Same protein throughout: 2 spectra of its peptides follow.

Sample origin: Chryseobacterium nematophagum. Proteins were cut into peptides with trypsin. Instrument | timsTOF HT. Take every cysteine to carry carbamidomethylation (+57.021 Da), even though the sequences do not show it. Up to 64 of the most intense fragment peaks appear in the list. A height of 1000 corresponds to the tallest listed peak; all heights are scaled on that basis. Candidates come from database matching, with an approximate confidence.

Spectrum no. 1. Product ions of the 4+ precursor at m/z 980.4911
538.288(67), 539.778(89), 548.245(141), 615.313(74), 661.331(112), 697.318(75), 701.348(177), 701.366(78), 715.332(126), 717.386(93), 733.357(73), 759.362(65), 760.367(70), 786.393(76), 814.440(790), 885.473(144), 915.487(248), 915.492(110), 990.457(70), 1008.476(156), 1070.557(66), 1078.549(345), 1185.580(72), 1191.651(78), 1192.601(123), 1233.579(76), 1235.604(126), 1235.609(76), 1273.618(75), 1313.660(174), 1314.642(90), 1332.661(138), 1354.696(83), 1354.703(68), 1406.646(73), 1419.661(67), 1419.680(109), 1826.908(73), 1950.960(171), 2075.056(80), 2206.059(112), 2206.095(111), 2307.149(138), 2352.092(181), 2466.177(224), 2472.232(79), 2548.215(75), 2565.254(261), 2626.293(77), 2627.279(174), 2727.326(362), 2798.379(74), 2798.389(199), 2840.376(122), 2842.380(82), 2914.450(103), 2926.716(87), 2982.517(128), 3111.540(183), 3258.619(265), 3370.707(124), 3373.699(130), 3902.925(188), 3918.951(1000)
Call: FTGNQLFEAIATGVYTMDQHGAIVYIYTPADEVKR (99%)
Identified fragments: y9++ at 539.778 | b5 at 548.245 | b6 at 661.331 | y6 at 717.386 | y7 at 814.440 | y8 at 915.487 | b9-H2O at 990.457 | b9 at 1008.476 | y9 at 1078.549 | y10 at 1191.651 | b11 at 1192.601 | b23++ at 1233.579 | y21++ at 1235.609 | y23++ at 1313.660 | b13-H2O at 1332.661 | y11 at 1354.703 | y18 at 2075.056 | y19 at 2206.095 | y20 at 2307.149 | b23 at 2466.177 | b24-NH3 at 2548.215 | b24 at 2565.254 | y23 at 2626.293 | y23 isotope at 2627.279 | y24 at 2727.326 | y25 at 2798.379 | y27 at 2982.517 | y28 at 3111.540 | y29 at 3258.619 | prec at 3918.951
Probably co-isolated: EAGNFTISLEGTEGLFSNGQAIYLYDK, charge 3, m/z 979.81; its peaks: y4 at 538.288 | y5 at 701.348 | y7 at 885.473 | y9 at 1070.557 | b14 at 1406.646

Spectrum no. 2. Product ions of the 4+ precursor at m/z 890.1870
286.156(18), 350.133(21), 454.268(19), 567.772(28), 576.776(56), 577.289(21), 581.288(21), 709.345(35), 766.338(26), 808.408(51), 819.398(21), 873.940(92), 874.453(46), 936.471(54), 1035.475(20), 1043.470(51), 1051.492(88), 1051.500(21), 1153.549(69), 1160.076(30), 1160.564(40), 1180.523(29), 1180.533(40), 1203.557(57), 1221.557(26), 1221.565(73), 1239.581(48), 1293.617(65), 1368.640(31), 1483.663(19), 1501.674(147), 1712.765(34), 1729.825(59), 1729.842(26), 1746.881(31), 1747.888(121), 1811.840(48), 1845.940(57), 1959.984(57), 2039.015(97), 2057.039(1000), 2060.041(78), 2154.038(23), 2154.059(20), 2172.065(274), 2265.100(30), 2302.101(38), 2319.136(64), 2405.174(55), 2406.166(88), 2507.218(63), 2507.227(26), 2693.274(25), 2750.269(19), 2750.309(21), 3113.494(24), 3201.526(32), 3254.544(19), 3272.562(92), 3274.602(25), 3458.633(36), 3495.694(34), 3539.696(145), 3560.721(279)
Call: VWASHNLGADTSFDPNVPVKEIHGNYYQWGR (99%)
Identified fragments: b2 at 286.156 | SFD internal at 350.133 | PVKE internal at 454.268 | b11-H2O++ at 567.772 | b11++ at 576.776 | b5 at 581.288 | y5 at 709.345 | b7 at 808.408 | y14++ at 873.940 | b9 at 936.471 | y8 at 1043.470 | b10 at 1051.492 | y30+++ at 1153.549 | y19++ at 1160.076 | y9 at 1180.533 | b12-H2O at 1221.565 | b12 at 1239.581 | y10 at 1293.617 | b13-H2O at 1368.640 | b14-H2O at 1483.663 | b14 at 1501.674 | b16 at 1712.765 | y30++ at 1729.825 | y14-NH3 at 1729.842 | y14 at 1746.881 | b17 at 1811.840 | y15 at 1845.940 | y16 at 1959.984 | y17-H2O at 2039.015 | y17 at 2057.039 | y18-H2O at 2154.059 | y18 at 2172.065 | b21 at 2265.100 | y19-NH3 at 2302.101 | y19 at 2319.136 | y20 at 2406.166 | y21 at 2507.218 | y23 at 2693.274 | y24 at 2750.309 | y28 at 3201.526 | y29-H2O at 3254.544 | y29 at 3272.562 | y30 at 3458.633

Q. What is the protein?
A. Uncharacterized protein (D1632_14965, A0A3M7LBG2).

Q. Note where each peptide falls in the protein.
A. FTGNQLFEAIATGVYTMDQHGAIVYIYTPADEVKR (53-87), VWASHNLGADTSFDPNVPVKEIHGNYYQWGR (443-473).

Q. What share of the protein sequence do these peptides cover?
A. They cover 10% of the protein, 66 of its 629 residues.